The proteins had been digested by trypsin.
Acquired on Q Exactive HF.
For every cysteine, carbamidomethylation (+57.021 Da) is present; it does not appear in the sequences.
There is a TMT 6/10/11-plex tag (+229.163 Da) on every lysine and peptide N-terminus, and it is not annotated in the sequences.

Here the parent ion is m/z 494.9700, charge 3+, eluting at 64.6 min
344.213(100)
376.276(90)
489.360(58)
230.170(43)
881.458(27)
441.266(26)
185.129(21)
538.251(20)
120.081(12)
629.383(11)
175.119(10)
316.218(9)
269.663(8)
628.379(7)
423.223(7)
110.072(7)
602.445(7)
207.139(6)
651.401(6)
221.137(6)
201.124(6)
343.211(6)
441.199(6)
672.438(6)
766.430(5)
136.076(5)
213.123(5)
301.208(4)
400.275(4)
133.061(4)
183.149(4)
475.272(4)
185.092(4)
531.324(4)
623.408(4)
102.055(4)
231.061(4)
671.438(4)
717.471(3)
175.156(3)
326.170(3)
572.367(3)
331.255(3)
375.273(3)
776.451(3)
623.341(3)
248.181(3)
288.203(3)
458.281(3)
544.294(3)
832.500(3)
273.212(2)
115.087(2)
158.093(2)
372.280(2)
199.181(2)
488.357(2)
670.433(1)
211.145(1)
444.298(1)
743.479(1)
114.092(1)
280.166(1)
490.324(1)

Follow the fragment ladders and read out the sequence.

A neutral mass of 1481.888 Da follows from the precursor at m/z 494.9700 with charge 3+.

y series read C-terminus first; origin at water plus a proton (19.018):
y1 376.276: +357.258 = K(+229.16)
y2 489.360: +113.084 = L/I
y3 602.445: +113.085 = L/I
y4 717.471: +115.026 = D
y5 832.500: +115.029 = D
What remains between the final y ion and the whole peptide (MH+)? 650.40 = a gap (residues unknown)

b ladder, read from the N-terminal end, beginning with a proton (1.007):
b1 344.213: +343.206 = N with the terminal +229.16
b2 441.266: +97.053 = P
b4 651.401: +210.135 = maybe L/I + P; order not shown
b5 766.430: +115.029 = D
b6 881.458: +115.028 = D
Subtract the last b ion from the whole peptide (MH+, less water): 583.43 = a gap (residues unknown)

Combined: NP[gap 210.135]DDLLK. These steps give only the mass of each gap. I and L are not distinguished.

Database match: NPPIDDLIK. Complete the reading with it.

Gap 210.135 -> PI (210.137)
Its calculated mass is 1481.886 Da, and the precursor gives 1481.888.

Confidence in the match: 0.99
Peak labels: internal-PI-CO 183.149, internal-PI 211.145, tag ion 230.170, internal-DD 231.061, a1 316.218, internal-PID 326.170, b1 344.213, y1 376.276, internal-PPID 423.223, internal-PIDD 441.199, b2 441.266, y2 489.360, internal-PPIDD 538.251, y3 602.445, a4 623.408, b4 651.401, y4 717.471, b5 766.430, y5 832.500, b6 881.458